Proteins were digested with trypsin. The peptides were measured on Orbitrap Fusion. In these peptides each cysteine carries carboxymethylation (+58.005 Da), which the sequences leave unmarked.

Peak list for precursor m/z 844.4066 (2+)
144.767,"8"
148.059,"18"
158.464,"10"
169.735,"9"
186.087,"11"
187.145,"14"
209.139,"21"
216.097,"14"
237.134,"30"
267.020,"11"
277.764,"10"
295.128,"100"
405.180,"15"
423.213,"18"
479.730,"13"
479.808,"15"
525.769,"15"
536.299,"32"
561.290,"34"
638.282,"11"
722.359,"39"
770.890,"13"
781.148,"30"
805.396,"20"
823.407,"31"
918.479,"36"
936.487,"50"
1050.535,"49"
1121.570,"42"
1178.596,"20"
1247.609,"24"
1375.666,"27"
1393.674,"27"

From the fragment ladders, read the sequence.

At charge 2+, a precursor m/z of 844.4066 gives a neutral mass of 1686.799 Da.

y ions: C-terminus first, starting mass water plus a proton (19.018):
y1 148.059: +129.041 = E
y2 295.128: +147.069 = F
y? 638.282: +343.154 = an open gap
Subtract the last y ion from the whole peptide (MH+): 1049.52 = an open gap

From the N-terminus, the b series, with one proton (1.007) as its origin:
b2 237.134: +236.127 = tentatively H + V, order unknown
b3 423.213: +186.079 = W
b4 536.299: +113.086 = L/I
b? 722.359: +186.060 = tentatively W, or A + D, or E + G, order unknown
b? 823.407: +101.048 = T
b? 936.487: +113.080 = L/I
b? 1050.535: +114.048 = N
b? 1121.570: +71.035 = A
b? 1178.596: +57.026 = G
b? 1393.674: +215.078 = tentatively N + T, or Q + S, order unknown
Spacing between the final b ion and MH+ minus water: 276.12 = tentatively E + F, order unknown

Combined: [gap 236.127]WL[gap 186.060]TLNAG[gap 215.078]FE. These steps give only the mass of each gap. L is written for L/I.

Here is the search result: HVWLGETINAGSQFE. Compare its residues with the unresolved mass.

236.127 = HV (calculated 236.127)
186.060 = GE (calculated 186.064)
215.078 = SQ (calculated 215.091)
Its calculated mass is 1686.800 Da, and the precursor gives 1686.799.

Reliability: 99%
Ions assigned: y1 148.059, internal-NA 186.087, a2 209.139, internal-SQ 216.097, b2 237.134, y2 295.128, y3-H2O 405.180, b3 423.213, b9++ 525.769, b4 536.299, b10++ 561.290, y6 638.282, b6 722.359, b7-H2O 805.396, b7 823.407, b8-H2O 918.479, b8 936.487, b9 1050.535, b10 1121.570, b11 1178.596, b12-H2O 1247.609, b13-H2O 1375.666, b13 1393.674